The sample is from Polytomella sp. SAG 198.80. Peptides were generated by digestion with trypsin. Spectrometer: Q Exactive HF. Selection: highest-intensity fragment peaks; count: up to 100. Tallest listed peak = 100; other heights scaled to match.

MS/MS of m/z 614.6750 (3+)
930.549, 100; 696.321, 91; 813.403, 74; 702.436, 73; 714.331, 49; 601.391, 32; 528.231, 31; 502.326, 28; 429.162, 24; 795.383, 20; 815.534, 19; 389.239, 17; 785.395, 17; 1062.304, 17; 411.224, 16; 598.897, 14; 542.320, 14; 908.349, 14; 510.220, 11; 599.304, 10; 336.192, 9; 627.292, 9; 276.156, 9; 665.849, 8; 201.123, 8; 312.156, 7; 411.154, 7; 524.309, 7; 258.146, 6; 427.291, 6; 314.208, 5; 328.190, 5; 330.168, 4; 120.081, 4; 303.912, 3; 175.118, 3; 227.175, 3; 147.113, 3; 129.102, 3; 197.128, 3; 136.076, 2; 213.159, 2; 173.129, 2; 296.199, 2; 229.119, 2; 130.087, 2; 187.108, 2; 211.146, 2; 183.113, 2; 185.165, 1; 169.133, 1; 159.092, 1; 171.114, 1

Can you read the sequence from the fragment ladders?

Precursor record: m/z 614.6750 | charge 3+ | neutral mass 1841.003 Da.

We read the y series from the C-terminus, starting from water plus a proton (19.018):
y1 147.113: +128.095 = K
y2 276.156: +129.043 = E
y3 389.239: +113.083 = L/I
y4 502.326: +113.087 = L/I
y5 601.391: +99.065 = V
y6 702.436: +101.045 = T
y7 815.534: +113.098 = L/I
y8 930.549: +115.015 = D
Mass difference, last y ion to MH+: 911.46 = a stretch that the mass alone does not identify

b ladder, read from the N-terminal end, beginning with a proton (1.007):
b2 197.128: +196.121 = a gap that may be P + V (this step gives no order)
b ion 528.231: +331.103 = a stretch that the mass alone does not identify
b ion 627.292: +99.061 = V
b ion 714.331: +87.039 = S
b ion 813.403: +99.072 = V

From b 813.403, y 930.549 and the neutral mass: 99.07 = V

That gives <196.121><331.103>VSVVDLTVLLEK; these steps do not settle the rest. Read L as L or I.

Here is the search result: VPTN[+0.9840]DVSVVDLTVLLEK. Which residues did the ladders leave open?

196.121: VP, 196.121 by calculation
331.103: TN[+0.9840]D, 331.102 by calculation
The whole peptide comes to 1841.003 Da, against 1841.003 measured.

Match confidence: 95%
Assigned peaks: {"y1": 147.11, "y2": 276.16, "y3": 389.24, "y4": 502.33, "y5": 601.39, "y6": 702.44, "y7": 815.53, "y8": 930.55, "b2": 197.13, "b5": 528.23, "b6": 627.29, "b7": 714.33, "b8": 813.40, "y1-H2O": 129.10, "y1-NH3": 130.09, "y2-H2O": 258.15, "b5-H2O": 510.22, "b7-H2O": 696.32, "b8-H2O": 795.38, "a2": 169.13, "a6": 599.30, "internal-TV-CO": 173.13, "internal-TV-H2O": 183.11, "internal-VL-CO": 185.17, "internal-VS": 187.11, "internal-TV": 201.12, "internal-VL": 213.16, "internal-LL": 227.18, "internal-DL": 229.12, "internal-LTV-H2O": 296.20, "internal-DLT-H2O": 312.16, "internal-LTV": 314.21, "internal-DLT": 330.17, "internal-LTVL": 427.29, "internal-PTN[+0.9840]D": 429.16}